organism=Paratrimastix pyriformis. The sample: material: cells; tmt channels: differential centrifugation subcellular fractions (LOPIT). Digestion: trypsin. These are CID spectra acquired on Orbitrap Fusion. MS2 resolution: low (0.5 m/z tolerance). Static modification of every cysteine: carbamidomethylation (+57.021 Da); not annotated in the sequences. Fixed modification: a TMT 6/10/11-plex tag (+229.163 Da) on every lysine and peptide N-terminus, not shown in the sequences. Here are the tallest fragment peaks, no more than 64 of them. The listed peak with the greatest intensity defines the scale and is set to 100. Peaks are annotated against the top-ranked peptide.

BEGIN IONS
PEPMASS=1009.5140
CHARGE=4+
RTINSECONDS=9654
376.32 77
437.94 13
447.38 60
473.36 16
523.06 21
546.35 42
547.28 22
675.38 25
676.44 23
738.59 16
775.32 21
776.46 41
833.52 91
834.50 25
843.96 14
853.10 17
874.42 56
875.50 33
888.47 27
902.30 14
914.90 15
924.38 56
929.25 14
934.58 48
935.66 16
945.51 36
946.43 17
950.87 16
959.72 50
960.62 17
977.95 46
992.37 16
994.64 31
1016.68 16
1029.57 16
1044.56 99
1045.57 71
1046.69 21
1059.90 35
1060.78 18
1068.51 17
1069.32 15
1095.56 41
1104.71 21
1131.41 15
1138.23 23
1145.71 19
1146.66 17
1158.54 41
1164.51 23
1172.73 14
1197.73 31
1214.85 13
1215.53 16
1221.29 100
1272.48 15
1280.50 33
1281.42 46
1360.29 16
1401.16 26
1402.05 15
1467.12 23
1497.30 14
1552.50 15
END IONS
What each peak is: 376.32 -> y1 | 447.38 -> y2 | 546.35 -> y3 | 675.38 -> y4 | 776.46 -> y5 | 833.52 -> y6 | 934.58 -> y7 | 1104.71 -> y9 | 1059.90 -> y19 2+ | 1095.56 -> y20 2+ | 775.32 -> b5 | 874.42 -> b6 | 437.94 -> b6 2+ | 945.51 -> b7 | 473.36 -> b7 2+ | 1044.56 -> b8 | 1145.71 -> b9 | 853.10 -> b15 2+ | 888.47 -> b16 2+ | 959.72 -> b18 2+ | 1401.16 -> b27 2+ | 1029.57 -> y8-H2O | 1280.50 -> b24 2+ or y24 2+ | 834.50 -> y6 isotope | 875.50 -> b6 isotope | 935.66 -> y7 isotope | 946.43 -> b7 isotope | 1045.57 -> b8 isotope | 1146.66 -> b9 isotope
Candidate peptides:
1. AMDEVVAVTGDGTNDAAALNEADVGLAMGITGTEVAK, 99%
Calculated mass: 4034.0230 Da
Precursor mass error: +1.0 ppm
Explained intensity: 57%
Backbone bonds with an ion: 18 of 36
Protein match: Ion-transporting P-type ATPase (PAPYR_761, A0ABQ8UUE7)
Organism: Paratrimastix pyriformis
Measured neutral mass: 4034.027 Da
Stretches of unproven order: A1-V5, G10-D15, L19-A27, G29-I30